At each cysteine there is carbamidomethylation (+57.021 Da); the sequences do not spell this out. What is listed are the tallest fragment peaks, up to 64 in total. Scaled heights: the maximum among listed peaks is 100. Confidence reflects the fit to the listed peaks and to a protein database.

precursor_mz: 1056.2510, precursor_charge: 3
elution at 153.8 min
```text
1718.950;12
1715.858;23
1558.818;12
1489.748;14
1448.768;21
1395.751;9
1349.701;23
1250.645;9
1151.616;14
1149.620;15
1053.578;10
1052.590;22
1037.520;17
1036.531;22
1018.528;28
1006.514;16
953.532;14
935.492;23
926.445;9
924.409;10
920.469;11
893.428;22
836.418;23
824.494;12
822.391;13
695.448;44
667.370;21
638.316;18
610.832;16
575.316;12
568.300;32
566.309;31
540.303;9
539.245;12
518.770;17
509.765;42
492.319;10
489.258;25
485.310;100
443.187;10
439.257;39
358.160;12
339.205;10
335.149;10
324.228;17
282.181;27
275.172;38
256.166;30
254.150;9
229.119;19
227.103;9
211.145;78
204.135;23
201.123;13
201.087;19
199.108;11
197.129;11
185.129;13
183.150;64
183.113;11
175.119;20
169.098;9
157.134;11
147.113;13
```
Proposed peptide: VPTPPSGAEVTLAEVPLLDEVVEEPLPLAGK - 99%
Theoretical neutral mass: 3165.7061 Da
Precursor error: +7.9 ppm
Protein's organism: Felis catus
Neutral mass: 3165.731 Da
Residues the ladder does not order: V1-P2, T3-E9, A13-E14, P16-L18, D19-V22, P25-L26, P27-L28
Marked peaks:
```text
1718.950;12 [y16]
1715.858;23 [unknown]
1558.818;12 [unknown]
1489.748;14 [unknown]
1448.768;21 [b15]
1395.751;9 [y13]
1349.701;23 [b14]
1250.645;9 [unknown]
1151.616;14 [unknown]
1149.620;15 [b12]
1053.578;10 [unknown]
1052.590;22 [unknown]
1037.520;17 [unknown]
1036.531;22 [b11]
1018.528;28 [b11-H2O]
1006.514;16 [unknown]
953.532;14 [y9]
935.492;23 [b10]
926.445;9 [unknown]
924.409;10 [unknown]
920.469;11 [unknown]
893.428;22 [unknown]
836.418;23 [b9]
824.494;12 [y8]
822.391;13 [unknown]
695.448;44 [y7]
667.370;21 [int PLLDEV]
638.316;18 [unknown]
610.832;16 [unknown]
575.316;12 [unknown]
568.300;32 [int PLLDE]
566.309;31 [unknown]
540.303;9 [unknown]
539.245;12 [int PPSGAE]
518.770;17 [unknown]
509.765;42 [unknown]
492.319;10 [int PLPLA]
489.258;25 [unknown]
485.310;100 [y5]
443.187;10 [unknown]
439.257;39 [int EVPL]
358.160;12 [int LDE]
339.205;10 [int PLAG]
335.149;10 [unknown]
324.228;17 [int PLL]
282.181;27 [int PLA]
275.172;38 [y3]
256.166;30 [unknown]
254.150;9 [unknown]
229.119;19 [unknown]
227.103;9 [unknown]
211.145;78 [unknown]
204.135;23 [y2]
201.123;13 [unknown]
201.087;19 [unknown]
199.108;11 [unknown]
197.129;11 [b2]
185.129;13 [unknown]
183.150;64 [unknown]
183.113;11 [unknown]
175.119;20 [unknown]
169.098;9 [unknown]
157.134;11 [unknown]
147.113;13 [y1]
```

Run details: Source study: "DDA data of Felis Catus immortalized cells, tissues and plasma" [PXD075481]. The sample is from Felis catus. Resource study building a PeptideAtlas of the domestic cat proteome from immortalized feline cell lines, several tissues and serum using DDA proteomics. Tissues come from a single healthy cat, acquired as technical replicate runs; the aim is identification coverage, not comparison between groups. Conditions of this sample: material: brain tissue; health: healthy. Proteolysis: trypsin. Instrument used: Q Exactive HF. Fragmentation used: HCD.